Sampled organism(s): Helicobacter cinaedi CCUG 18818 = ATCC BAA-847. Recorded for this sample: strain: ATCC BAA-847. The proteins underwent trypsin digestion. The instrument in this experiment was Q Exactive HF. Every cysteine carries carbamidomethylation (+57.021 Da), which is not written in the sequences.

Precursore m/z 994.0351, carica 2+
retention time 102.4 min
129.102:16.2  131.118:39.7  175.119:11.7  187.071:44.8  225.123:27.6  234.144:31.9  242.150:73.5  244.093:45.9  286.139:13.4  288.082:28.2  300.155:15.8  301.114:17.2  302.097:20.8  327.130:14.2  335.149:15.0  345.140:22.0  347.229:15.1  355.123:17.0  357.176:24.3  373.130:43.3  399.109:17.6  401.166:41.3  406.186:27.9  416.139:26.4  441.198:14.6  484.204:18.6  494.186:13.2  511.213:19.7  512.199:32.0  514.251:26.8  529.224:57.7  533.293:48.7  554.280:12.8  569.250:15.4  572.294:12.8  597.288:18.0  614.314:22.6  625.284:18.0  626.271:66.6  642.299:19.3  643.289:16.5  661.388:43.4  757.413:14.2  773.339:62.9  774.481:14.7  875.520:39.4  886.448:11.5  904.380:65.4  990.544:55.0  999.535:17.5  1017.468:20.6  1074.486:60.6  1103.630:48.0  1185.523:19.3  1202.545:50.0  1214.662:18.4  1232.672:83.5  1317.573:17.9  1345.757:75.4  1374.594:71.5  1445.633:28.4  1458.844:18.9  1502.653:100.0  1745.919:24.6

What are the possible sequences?
LQDGDIIEIDTLKGEISK
Estimated confidence: 99%

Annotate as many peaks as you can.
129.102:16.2[y1-H2O]  131.118:39.7[?]  175.119:11.7[?]  187.071:44.8[?]  225.123:27.6[b2-NH3]  234.144:31.9[y2]  242.150:73.5[b2]  244.093:45.9[?]  286.139:13.4[internal GDI]  288.082:28.2[internal DGD]  300.155:15.8[internal GEI]  301.114:17.2[internal QDG]  302.097:20.8[?]  327.130:14.2[?]  335.149:15.0[?]  345.140:22.0[?]  347.229:15.1[y3]  355.123:17.0[?]  357.176:24.3[b3]  373.130:43.3[?]  399.109:17.6[?]  401.166:41.3[internal DGDI]  406.186:27.9[?]  416.139:26.4[internal QDGD]  441.198:14.6[?]  484.204:18.6[?]  494.186:13.2[?]  511.213:19.7[b5-H2O]  512.199:32.0[b5-NH3]  514.251:26.8[?]  529.224:57.7[b5]  533.293:48.7[y5]  554.280:12.8[?]  569.250:15.4[?]  572.294:12.8[?]  597.288:18.0[?]  614.314:22.6[?]  625.284:18.0[b6-NH3]  626.271:66.6[?]  642.299:19.3[?]  643.289:16.5[?]  661.388:43.4[y6]  757.413:14.2[?]  773.339:62.9[?]  774.481:14.7[?]  875.520:39.4[y8]  886.448:11.5[?]  904.380:65.4[?]  990.544:55.0[y9]  999.535:17.5[?]  1017.468:20.6[?]  1074.486:60.6[?]  1103.630:48.0[y10]  1185.523:19.3[?]  1202.545:50.0[?]  1214.662:18.4[y11-H2O]  1232.672:83.5[y11]  1317.573:17.9[?]  1345.757:75.4[y12]  1374.594:71.5[?]  1445.633:28.4[?]  1458.844:18.9[y13]  1502.653:100.0[?]  1745.919:24.6[y16]
Probable second peptide in the scan: ADGEIGAGDQGLMFGYACR (2+, m/z 994.44): y1 175.119, b2 187.071, b3 244.093, y2 335.149, y3 406.186, y4 569.250, y5 626.271, y6 773.339, y7 904.380, y8 1017.468, y9 1074.486, y10 1202.545, y11 1317.573, y12 1374.594, y13 1445.633, y14 1502.653